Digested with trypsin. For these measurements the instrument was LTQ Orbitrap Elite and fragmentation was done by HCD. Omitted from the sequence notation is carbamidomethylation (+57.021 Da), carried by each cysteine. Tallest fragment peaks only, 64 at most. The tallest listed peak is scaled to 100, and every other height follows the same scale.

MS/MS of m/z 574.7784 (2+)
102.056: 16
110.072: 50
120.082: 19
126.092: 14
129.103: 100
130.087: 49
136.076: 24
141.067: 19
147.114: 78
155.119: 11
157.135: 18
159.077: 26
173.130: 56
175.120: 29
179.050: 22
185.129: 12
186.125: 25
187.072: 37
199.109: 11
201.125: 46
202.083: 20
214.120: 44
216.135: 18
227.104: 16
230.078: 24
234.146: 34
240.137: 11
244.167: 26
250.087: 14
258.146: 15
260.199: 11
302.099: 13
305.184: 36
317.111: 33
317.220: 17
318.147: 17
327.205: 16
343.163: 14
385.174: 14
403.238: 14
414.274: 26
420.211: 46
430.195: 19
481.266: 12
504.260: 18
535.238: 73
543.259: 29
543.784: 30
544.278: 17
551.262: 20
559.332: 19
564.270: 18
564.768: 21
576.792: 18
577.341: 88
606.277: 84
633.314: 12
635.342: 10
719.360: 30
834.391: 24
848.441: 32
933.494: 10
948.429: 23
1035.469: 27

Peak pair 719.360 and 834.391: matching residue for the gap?
Observed 115.031, residue mass 115.027, matched to aspartate (D).

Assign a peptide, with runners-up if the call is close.
#1 SNLDIEENSK (prob. 99%)

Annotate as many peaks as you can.
imm. E 102.056
y1-H2O 129.103
y1-NH3 130.087
y1 147.114
b2 202.083
y2-H2O 216.135
y2 234.146
internal NLD 343.163
b4 430.195
y5 606.277
y6 719.360
y7 834.391

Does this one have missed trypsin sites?
Count: 0.

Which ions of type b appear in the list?
b2 and b4.

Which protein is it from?
DNA replication regulator Sld3 C-terminal domain-containing protein (CAALFM_C306630WA, A0A1D8PKJ1), residues 366 to 375.